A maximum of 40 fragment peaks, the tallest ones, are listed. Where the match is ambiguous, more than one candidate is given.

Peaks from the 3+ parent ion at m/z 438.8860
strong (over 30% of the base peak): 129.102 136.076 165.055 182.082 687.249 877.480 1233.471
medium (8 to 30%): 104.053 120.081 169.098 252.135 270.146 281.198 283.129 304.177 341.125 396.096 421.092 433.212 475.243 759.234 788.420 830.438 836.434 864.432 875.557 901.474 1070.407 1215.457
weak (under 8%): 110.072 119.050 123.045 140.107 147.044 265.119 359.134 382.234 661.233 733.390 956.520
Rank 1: KFKDDVMPATY 0.90
Mods: none; Molecular formula: C60H91N13O18S; Cleavages seen: 4 of 10; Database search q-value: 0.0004; Taxon: Homo sapiens; Order taken from the database: K1-V6, P8-A9
What each peak is:
imm M 104.053
imm F 120.081
imm Y 136.076
y1 182.082
internal-PAT-H2O 252.135
y2-H2O 265.119
internal-PAT 270.146
y2 283.129
precursor-NH3^3 433.212
b6 733.390
a7 836.434
b7 864.432

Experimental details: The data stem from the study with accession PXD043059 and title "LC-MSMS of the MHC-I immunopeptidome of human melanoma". Species of origin: Homo sapiens. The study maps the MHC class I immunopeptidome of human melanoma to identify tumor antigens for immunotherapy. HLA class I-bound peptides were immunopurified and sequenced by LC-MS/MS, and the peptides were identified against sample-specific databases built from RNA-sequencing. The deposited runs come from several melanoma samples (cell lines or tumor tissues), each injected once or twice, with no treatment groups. Experimental condition: extract: MHC class I immunoprecipitated peptides. Peptides analyzed as is, no protease digest. The peptides were measured on orbitrap.